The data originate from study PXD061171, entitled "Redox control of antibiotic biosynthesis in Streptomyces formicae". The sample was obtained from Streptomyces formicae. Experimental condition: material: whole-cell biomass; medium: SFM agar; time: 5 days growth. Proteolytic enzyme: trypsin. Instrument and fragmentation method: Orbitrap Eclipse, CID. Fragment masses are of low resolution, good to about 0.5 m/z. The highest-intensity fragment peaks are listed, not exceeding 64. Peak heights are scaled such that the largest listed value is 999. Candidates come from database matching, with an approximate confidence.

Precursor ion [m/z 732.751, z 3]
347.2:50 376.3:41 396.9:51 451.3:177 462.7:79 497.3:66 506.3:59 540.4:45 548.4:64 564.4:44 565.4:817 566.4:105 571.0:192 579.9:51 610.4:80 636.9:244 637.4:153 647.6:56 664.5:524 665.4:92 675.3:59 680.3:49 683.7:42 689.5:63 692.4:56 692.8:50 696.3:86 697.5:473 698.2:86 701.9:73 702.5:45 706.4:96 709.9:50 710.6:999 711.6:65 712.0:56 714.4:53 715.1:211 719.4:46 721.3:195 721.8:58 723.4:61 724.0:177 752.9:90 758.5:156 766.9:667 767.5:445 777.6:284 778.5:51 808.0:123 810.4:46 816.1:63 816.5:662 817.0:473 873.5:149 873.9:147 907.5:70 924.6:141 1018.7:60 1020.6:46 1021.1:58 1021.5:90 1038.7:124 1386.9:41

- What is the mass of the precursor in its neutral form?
  2195.231 Da, where the mass equals 3 times (m/z − 1.00728).

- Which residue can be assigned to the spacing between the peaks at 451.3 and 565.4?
  The distance between the peaks is 114.1, which fits the residue mass of asparagine (N), 114.0.

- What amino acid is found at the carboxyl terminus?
  K, lysine.

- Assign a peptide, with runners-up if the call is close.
  [TMTpro]-APHTVNSFNFLVNK[TMTpro], 99%

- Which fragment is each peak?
  b1 = 376.3, y1 = 451.3, b7-H2O(2+) = 497.3, b7(2+) = 506.3, y2-NH3 = 548.4, y2 = 565.4, y2 M+1 = 566.4, b8-H2O(2+) = 571.0, b8(2+) = 579.9, b3 = 610.4, b9(2+) or y8(2+) = 636.9, y3 = 664.5, y3 M+1 = 665.4, b10(2+) = 710.6, b11(2+) = 766.9, y4 = 777.6, y4 M+1 = 778.5, b5 = 810.4, b12(2+) = 816.5, b13(2+) = 873.5, y5 or b6 = 924.6, y6-H2O = 1020.6, y6-NH3 = 1021.5, y6 = 1038.7, y9 = 1386.9

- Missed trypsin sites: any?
  No.

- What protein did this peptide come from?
  Putative peptidyl-prolyl cis-trans isomerase B (PPIase B) (Rotamase B) (KY5_1295, A0A291Q471), residues 126 to 139.

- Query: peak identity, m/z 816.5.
  m/z 816.5 is identified as b12(2+), representing the first 12 residues (APHTVNSFNFLV), charge 2+.

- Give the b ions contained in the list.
  b1, b3, b5, b7, b8, b10, b11, b12 and b13.